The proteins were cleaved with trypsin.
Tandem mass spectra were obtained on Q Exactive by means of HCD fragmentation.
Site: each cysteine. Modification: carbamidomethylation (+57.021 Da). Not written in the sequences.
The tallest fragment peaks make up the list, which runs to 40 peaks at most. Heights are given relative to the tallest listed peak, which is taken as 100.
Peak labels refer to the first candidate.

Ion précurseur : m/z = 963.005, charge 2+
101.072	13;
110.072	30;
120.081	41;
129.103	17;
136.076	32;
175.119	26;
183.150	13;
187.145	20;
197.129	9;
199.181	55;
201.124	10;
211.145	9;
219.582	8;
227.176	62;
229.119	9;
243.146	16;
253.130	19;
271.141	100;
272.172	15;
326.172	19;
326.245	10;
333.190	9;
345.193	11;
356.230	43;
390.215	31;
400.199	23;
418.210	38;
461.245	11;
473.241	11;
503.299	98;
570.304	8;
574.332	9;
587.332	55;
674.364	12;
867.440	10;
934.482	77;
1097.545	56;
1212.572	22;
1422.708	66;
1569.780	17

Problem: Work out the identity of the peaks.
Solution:
175.12 → y1
587.33 → y5
674.36 → y6
934.48 → y8
1097.55 → y9
1212.57 → y10
1422.71 → y12
1569.78 → y13
356.23 → b2
503.30 → b3
570.30 → y5-17
867.44 → b14-17^2
183.15 → PI-28 internal
201.12 → ID-28 internal
211.15 → PI internal
229.12 → ID internal
326.17 → PID internal
390.22 → K[GG]F internal
473.24 → FPID internal
120.08 → imm(F)
136.08 → imm(Y)

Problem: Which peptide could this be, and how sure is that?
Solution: LK[GG]FPIDYPYSPPAFR (99%)

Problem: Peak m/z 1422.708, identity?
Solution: m/z 1422.708 represents y12, namely the last 12 residues (PIDYPYSPPAFR), charge 1+.

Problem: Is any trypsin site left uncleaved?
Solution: No missed cleavages.

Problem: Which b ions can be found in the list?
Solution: b2 and b3.

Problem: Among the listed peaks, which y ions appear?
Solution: y1, y5, y6, y8, y9, y10, y12 and y13.